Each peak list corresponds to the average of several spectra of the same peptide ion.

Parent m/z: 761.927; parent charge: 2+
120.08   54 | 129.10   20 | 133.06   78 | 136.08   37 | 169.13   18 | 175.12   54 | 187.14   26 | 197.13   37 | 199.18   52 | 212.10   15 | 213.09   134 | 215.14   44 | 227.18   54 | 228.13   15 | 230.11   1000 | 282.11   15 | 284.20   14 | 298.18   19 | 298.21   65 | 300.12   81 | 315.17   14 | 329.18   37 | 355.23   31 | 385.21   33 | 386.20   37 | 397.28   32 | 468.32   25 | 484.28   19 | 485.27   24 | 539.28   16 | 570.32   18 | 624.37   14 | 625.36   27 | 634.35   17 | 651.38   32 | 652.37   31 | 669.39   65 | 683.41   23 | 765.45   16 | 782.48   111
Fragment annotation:
133.06: y1
169.13: internal VP-CO
197.13: internal VP
199.18: a2
212.10: y2-H2O
213.09: y2-NH3
227.18: b2
228.13: internal NI
230.11: y2
282.11: internal PSD-H2O
284.20: internal IAV
298.18: internal IPS
298.21: b3
300.12: internal PSD
315.17: internal SNI
329.18: y3
355.23: internal IAVA
386.20: internal ASNI
397.28: b4
468.32: b5
539.28: y5-H2O
651.38: b7-H2O
652.37: b7-NH3
669.39: b7
765.45: b8-NH3
782.48: b8
Call: IIAVASNIPSDIVPN [99%]
PTMs: none; Formula: C68H115N17O22; Bond coverage: 9 of 14; Source protein: Isoaspartyl dipeptidase (iadA, P39377); Order not shown by the fragments: S6-N7, P9-I12

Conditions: The sample material stems from Escherichia coli. Fragmentation: HCD.